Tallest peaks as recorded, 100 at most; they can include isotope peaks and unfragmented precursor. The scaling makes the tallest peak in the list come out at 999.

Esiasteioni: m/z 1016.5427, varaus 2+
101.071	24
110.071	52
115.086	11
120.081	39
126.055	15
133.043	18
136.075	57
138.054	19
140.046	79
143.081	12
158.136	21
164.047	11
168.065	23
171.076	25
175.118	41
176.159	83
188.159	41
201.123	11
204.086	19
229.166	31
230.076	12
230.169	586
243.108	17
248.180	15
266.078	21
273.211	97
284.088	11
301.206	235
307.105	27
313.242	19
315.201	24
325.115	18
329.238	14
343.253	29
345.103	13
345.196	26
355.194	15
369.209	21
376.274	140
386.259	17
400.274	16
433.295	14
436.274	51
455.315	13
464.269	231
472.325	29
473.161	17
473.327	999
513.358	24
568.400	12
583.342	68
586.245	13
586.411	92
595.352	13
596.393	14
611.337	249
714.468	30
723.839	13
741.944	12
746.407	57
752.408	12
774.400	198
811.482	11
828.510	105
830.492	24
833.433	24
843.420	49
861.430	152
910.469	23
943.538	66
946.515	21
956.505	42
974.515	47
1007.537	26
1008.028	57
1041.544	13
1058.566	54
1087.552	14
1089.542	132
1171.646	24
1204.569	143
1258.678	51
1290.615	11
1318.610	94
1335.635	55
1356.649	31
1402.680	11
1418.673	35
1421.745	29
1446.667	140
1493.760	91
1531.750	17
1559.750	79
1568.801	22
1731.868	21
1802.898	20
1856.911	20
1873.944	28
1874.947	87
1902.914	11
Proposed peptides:
1. [TMT6plex]-AYFYSIDDNQLPK[TMT6plex], probability 99%
Mods: a TMT 6/10/11-plex tag on the N-terminus and a TMT 6/10/11-plex tag on K13
Molecular formula: C89[13C]8H144N18[15N]2O27
Calculated monoisotopic mass: 2031.0719 Da
Precursor mass error: -0.5 ppm
Intensity explained: 78%
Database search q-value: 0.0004
Observed mass: 2031.071 Da
Order not fixed by the main ion series: none
Ion assignments:
101.071 → imm Q
120.081 → imm F
136.075 → imm Y
201.123 → int(SI)
230.076 → int(DN)
230.169 → cleaved tag
243.108 → int(NQ)
273.211 → a1
301.206 → b1
345.103 → int(DDN)
376.274 → y1
436.274 → a2
455.315 → y2-H2O
464.269 → b2
473.161 → int(DDNQ)
473.327 → y2
568.400 → y3-H2O
583.342 → a3
586.411 → y3
611.337 → b3
714.468 → y4
746.407 → a4
774.400 → b4
811.482 → y5-NH3
828.510 → y5
833.433 → a5
843.420 → b5-H2O
861.430 → b5
943.538 → y6
946.515 → a6
956.505 → b6-H2O
974.515 → b6
1007.537 → p-H2O++
1008.028 → p-NH3++
1041.544 → y7-NH3
1058.566 → y7
1089.542 → b7
1171.646 → y8
1204.569 → b8
1258.678 → y9
1290.615 → a9
1318.610 → b9
1418.673 → a10
1421.745 → y10
1446.667 → b10
1531.750 → a11
1559.750 → b11
1568.801 → y11
1731.868 → y12

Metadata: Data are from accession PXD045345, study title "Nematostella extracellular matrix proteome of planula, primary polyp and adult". Source organism: Nematostella vectensis. Sample details: material: decellularized mesoglea (extracellular matrix). Protein digestion was performed with trypsin. MS/MS acquired on Q Exactive.